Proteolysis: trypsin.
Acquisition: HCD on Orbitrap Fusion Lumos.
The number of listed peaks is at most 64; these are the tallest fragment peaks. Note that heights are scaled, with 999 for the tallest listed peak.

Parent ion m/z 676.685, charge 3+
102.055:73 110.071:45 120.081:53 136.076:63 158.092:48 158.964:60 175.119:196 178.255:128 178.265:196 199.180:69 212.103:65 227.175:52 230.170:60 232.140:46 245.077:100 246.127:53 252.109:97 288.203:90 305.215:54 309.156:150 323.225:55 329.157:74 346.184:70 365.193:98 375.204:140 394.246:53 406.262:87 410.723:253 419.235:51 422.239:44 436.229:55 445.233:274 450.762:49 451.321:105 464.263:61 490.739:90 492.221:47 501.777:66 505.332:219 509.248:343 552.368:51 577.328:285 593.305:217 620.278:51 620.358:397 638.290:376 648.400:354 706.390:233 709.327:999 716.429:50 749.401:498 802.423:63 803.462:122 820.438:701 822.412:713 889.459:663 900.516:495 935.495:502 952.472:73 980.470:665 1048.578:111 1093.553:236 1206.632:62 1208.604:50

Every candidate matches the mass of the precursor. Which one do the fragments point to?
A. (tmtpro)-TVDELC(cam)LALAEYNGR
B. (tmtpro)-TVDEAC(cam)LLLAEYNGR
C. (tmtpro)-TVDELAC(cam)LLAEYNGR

Answer: B
Series b and y, matched ions: 12 for A, 18 for B and 14 for C.

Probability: 99%
Assignments:
- y6, 709.327
- y7, 822.412
- b5, 820.438
- b6, 980.470
- y8, 935.495
- b4, 749.401
- b3, 620.358
- y5, 638.290
- y4, 509.248
- b7, 1093.553
- b2, 505.332
- y1, 175.119
- y9, 1048.578
- DE internal, 245.077
- b1, 406.262
- y3-NH3, 329.157
- immonium E, 102.055
- a6, 952.472
- y3, 346.184
- LL-CO internal, 199.180
- b5-H2O, 802.423
- immonium Y, 136.076
- b8, 1206.632
- whole tag, 305.215
- LL internal, 227.175
- y5-H2O, 620.278
- y10, 1208.604
- y1-NH3, 158.092
- y4-NH3, 492.221
- y2, 232.140